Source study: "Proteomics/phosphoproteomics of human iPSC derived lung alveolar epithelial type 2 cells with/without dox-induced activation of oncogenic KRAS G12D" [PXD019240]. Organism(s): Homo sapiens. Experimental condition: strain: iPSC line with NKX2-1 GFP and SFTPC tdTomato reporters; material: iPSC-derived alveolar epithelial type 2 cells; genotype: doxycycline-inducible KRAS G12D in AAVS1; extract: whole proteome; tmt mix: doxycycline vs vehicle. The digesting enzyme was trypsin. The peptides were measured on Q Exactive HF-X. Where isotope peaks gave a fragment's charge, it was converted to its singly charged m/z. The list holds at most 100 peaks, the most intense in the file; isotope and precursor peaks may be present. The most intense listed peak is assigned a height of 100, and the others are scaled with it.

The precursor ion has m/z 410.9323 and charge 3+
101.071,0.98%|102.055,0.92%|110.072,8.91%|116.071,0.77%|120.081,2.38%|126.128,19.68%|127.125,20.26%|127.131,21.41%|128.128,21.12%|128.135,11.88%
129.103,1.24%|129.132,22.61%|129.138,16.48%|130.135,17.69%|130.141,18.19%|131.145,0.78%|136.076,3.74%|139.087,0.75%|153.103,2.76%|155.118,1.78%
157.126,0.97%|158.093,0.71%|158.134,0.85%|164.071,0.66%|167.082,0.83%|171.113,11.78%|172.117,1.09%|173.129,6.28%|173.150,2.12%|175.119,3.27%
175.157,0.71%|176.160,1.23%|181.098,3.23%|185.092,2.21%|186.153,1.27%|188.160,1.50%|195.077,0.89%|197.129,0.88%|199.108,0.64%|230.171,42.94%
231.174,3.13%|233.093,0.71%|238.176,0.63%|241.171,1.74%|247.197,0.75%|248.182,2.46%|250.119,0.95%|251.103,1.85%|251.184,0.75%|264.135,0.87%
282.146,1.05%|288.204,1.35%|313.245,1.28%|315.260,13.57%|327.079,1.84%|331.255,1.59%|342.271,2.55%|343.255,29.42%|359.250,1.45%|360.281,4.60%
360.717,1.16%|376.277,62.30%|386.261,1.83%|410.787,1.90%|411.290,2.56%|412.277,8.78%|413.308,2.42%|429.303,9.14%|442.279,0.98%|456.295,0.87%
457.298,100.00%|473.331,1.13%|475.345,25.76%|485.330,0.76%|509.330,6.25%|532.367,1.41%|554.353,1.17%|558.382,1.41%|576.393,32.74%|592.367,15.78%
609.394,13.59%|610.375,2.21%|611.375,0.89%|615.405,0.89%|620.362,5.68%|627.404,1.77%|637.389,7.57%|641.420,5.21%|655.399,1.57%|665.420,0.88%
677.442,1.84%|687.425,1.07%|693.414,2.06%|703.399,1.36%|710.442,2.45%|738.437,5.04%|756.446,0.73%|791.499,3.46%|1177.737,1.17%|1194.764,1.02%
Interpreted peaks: 376.277: y1+ +K[+229.1629] | 475.345: y2+ +V | 238.176: y2++ | 576.393: y3+ +T | 677.442: y4+ +T | 343.255: b1+ +[+229.1629]-I | 457.298: b2+ +N | 554.353: b3+ +P | 655.399: b4+ +T | 756.446: b5+ +T | 359.250: y1-NH3+ | 558.382: y3-H2O+ | 637.389: b4-H2O+ | 738.437: b5-H2O+ | 315.260: a1+ | 429.303: a2+ | 627.404: a4+ | 171.113: int(PT-CO) | 181.098: int(PT-H2O) | 199.108: int(PT) | 230.171: whole tag | 126.128: tag reporter | 127.125: tag reporter | 127.131: tag reporter | 128.128: tag reporter | 128.135: tag reporter | 129.132: tag reporter | 129.138: tag reporter | 130.135: tag reporter | 130.141: tag reporter | 131.145: tag reporter | 172.117: int(PT-CO) iso1 | 231.174: whole tag iso1
Top hit: [+229.1629]-INPTTVK[+229.1629]
Confidence: confident, 99%
Mods: a TMT 6/10/11-plex tag on the N-terminus and a TMT 6/10/11-plex tag on K7; Monoisotopic mass: 1229.7749 Da; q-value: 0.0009; Source protein: A-kinase anchor protein 9 (AKAP9, Q99996); Species: Homo sapiens